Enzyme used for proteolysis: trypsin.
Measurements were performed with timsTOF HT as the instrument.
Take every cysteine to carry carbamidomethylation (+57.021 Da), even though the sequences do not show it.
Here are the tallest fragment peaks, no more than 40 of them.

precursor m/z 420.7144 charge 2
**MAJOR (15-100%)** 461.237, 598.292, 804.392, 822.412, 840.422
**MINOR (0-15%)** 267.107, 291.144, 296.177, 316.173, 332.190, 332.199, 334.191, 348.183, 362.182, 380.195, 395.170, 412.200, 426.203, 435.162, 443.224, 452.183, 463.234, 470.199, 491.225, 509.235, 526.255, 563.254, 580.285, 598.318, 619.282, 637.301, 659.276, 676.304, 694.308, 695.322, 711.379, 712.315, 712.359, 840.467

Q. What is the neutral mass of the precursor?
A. From (m/z − 1.00728) × 2 we get 839.414 Da.

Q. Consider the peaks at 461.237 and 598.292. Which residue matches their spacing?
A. A difference of 137.055 is observed; it matches histidine (H), residue mass 137.059.

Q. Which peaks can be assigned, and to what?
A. y3+ +QGK at 332.19, y4+ +E at 461.24, y5+ +H at 598.29, y6+ +L at 711.38, b3+ +ELH at 380.20, b4+ +E at 509.24, b5+ +Q at 637.30, b6+ +G at 694.31, y4-H2O+ at 443.22, y5-H2O+ at 580.29, b3-H2O+ at 362.18, b4-H2O+ at 491.23, b5-H2O+ at 619.28, b6-H2O+ at 676.30, parent-NH3++ at 412.20, parent+ at 840.42, int HEQ at 395.17

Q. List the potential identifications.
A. ELHEQGK
Confidence in the match: almost certain

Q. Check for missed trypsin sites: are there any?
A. Zero.

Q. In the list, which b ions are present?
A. b3, b4, b5 and b6.

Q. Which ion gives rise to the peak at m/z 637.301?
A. Ion: b5+. m/z: 637.301. Corresponds to the first 5 residues (ELHEQ), charge 1+.

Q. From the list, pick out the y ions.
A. y3, y4, y5 and y6.